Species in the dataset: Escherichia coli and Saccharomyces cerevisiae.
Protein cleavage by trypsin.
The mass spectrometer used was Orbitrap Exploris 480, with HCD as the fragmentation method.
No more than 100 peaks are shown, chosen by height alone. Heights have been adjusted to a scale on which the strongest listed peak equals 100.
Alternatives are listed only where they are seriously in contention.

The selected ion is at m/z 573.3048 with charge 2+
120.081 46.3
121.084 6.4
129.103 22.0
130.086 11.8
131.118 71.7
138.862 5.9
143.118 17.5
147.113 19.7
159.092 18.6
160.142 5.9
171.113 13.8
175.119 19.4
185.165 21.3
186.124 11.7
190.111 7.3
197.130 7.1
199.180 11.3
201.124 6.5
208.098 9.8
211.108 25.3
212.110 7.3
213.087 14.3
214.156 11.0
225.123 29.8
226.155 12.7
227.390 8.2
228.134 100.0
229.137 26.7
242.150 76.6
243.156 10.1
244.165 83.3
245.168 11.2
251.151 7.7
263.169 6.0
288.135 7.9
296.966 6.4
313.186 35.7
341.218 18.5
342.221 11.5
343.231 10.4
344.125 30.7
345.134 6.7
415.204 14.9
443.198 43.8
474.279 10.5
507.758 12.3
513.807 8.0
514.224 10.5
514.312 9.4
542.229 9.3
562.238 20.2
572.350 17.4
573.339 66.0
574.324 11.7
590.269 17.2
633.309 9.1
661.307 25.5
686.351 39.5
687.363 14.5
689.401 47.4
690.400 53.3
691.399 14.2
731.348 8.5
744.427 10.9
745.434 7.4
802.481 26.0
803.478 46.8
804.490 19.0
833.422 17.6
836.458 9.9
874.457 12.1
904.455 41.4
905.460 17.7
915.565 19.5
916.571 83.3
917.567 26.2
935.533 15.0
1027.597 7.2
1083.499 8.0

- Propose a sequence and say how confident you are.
    LQAFPDMVPK [0.99]

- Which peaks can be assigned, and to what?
  immonium F 120.081
immonium F M+1 121.084
y1-H2O 129.103
y1-NH3 130.086
y1 147.113
a2 214.156
b2-NH3 225.123
y2-H2O 226.155
b2 242.150
y2 244.165
y2 M+1 245.168
b3 313.186
y3 343.231
int(PDM) 344.125
int(PDMV) 443.198
y4 474.279
y9-H2O++ 507.758
y6 686.351
y7 833.422
y8 904.455
y8 M+1 905.460